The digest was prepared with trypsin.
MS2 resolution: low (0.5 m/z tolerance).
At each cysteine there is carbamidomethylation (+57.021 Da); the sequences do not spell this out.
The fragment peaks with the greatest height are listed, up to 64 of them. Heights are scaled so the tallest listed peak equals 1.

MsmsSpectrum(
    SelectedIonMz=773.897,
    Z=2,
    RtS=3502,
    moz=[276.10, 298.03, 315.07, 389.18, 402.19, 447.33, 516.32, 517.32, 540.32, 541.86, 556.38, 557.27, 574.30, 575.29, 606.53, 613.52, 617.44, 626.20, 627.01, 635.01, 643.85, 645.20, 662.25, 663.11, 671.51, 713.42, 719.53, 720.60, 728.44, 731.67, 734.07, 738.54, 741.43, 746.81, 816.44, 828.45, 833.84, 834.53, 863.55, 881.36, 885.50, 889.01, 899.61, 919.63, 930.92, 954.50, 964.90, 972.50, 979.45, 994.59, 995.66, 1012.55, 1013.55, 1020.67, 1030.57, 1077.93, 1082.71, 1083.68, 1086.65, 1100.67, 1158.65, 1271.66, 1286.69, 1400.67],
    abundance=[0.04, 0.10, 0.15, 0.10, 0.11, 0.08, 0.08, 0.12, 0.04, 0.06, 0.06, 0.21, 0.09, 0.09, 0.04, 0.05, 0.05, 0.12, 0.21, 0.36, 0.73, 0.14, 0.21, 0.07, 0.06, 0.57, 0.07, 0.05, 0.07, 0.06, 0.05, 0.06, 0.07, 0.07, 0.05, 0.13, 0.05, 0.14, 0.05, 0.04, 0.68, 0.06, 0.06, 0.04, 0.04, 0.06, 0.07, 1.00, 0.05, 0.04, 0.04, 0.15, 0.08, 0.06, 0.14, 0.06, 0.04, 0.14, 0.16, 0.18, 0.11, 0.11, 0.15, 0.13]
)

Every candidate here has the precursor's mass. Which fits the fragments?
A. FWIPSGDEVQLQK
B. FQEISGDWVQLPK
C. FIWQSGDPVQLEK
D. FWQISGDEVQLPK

C = FIWQSGDPVQLEK. Matched b and y fragment ions: 4 for A, 5 for B, 19 for C and 9 for D.

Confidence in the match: very strong
Explained peaks: y2 +EK (276.10), y3 +L (389.18), y4 +Q (517.32), y6 +PV (713.42), y7 +D (828.45), y8 +G (885.50), y9 +S (972.50), y10 +Q (1100.67), y11 +W (1286.69), y11++ (643.85), b3 +FIW (447.33), b4 +Q (575.29), b5 +S (662.25), b7 +GD (834.53), b9 +PV (1030.57), b10 +Q (1158.65), b11 +L (1271.66), b12 +E (1400.67), y9-H2O (954.50), y10-H2O (1082.71), y11-H2O++ (635.01), b4-H2O (557.27), b5-NH3 (645.20), b7-H2O (816.44), b9-H2O (1012.55), b5 M+1 (663.11)